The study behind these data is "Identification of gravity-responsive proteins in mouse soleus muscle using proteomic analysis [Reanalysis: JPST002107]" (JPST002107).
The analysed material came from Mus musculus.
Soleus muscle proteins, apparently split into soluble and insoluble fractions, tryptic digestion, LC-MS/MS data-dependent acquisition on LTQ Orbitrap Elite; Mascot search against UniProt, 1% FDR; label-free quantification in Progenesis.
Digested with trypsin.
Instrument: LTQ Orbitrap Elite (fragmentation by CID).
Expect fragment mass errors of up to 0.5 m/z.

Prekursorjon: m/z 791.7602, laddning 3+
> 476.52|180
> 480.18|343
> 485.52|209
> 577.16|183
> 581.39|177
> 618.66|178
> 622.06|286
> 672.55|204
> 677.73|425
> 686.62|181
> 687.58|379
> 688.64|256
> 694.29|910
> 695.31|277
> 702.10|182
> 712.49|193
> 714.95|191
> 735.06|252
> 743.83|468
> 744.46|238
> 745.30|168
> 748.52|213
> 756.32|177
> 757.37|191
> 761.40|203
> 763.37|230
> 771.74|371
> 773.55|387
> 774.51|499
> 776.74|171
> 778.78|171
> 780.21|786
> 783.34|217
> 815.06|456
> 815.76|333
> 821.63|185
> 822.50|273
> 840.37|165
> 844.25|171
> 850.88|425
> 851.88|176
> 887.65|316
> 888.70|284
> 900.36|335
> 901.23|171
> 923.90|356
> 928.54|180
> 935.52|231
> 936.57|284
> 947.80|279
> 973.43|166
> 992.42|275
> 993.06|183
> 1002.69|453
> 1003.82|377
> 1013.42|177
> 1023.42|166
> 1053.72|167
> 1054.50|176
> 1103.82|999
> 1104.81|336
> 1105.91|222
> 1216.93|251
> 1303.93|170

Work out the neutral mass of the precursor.
2372.259 Da, the result of (m/z minus 1.00728) times 3.

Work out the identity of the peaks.
y6 687.58, y8 +SL 887.65, y9 +D 1002.69, y10 +T 1103.82, y11 +I 1216.93, y12 +S 1303.93, y14++ +FT 776.74, y17++ +TLK 947.80, b4 480.18, b5 +T 581.39, b7 +LK 822.50, b8++ +F 485.52, b12++ 686.62, b15++ +DSL 844.25, b13-H2O++ 735.06, b6 or y13-H2O++ 694.29, y19++ or b9-NH3 1053.72, y10 M+1 1104.81

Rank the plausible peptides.
* [Gln->pyro-Glu]-QRPDTLKFTSITDSLEQVLAK 0.98

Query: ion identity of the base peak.
m/z 1103.82 is y10: the last 10 residues (TDSLEQVLAK), charge 1+.